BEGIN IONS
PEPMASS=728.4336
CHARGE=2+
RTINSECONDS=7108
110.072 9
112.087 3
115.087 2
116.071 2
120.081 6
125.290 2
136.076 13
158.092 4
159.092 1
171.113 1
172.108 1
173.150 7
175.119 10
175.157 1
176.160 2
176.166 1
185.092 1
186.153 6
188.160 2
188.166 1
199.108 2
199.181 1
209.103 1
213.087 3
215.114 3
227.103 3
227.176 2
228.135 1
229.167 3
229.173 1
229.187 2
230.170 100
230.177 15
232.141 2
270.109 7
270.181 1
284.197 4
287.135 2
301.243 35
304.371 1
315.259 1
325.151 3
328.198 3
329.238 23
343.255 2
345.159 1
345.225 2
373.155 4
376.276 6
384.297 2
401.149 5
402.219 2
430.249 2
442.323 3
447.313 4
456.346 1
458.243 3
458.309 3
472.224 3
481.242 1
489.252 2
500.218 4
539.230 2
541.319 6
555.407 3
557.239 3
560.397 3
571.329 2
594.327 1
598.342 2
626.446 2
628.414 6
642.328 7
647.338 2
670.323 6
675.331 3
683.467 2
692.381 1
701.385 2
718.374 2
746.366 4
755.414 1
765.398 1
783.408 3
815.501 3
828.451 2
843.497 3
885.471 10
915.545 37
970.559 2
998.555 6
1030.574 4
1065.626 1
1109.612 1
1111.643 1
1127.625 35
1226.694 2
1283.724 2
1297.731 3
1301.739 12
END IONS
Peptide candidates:
  [TMT6plex]-VPDGMVGLIIGR (0.99)
Formula: C62[13C]4H115N16[15N]O17S
Calculated monoisotopic mass: 1454.8482 Da
Precursor error: +3.0 ppm
Matched intensity: 61%
Bond coverage: 10 of 11
Order not fixed by the main ion series: M5-V6
Fragment ions: 175.119 (y1) | 232.141 (y2) | 345.225 (y3) | 458.309 (y4) | 628.414 (y6) | 915.545 (y9) | 1030.574 (y10) | 1127.625 (y11) | 329.238 (b1) | 541.319 (b3) | 598.342 (b4) | 828.451 (b6) | 885.471 (b7) | 998.555 (b8) | 1111.643 (b9) | 158.092 (y1-NH3) | 215.114 (y2-NH3) | 328.198 (y3-NH3) | 1109.612 (y11-H2O) | 301.243 (a1) | 970.559 (a8) | 270.109 (int. PDG) | 270.181 (int. VGL) | 284.197 (int. GLI) | 345.159 (int. GMVG) | 401.149 (int. PDGM) | 500.218 (int. PDGMV) | 557.239 (int. PDGMVG) | 112.087 (immonium R-NH3) | 230.170 (tag ion)

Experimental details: Biological source: Homo sapiens. Sample conditions: run type: fraction series; material: cells; fraction: 7. The protein sample was treated with trypsin for digestion. Note that the data were acquired on Q Exactive HF with HCD fragmentation.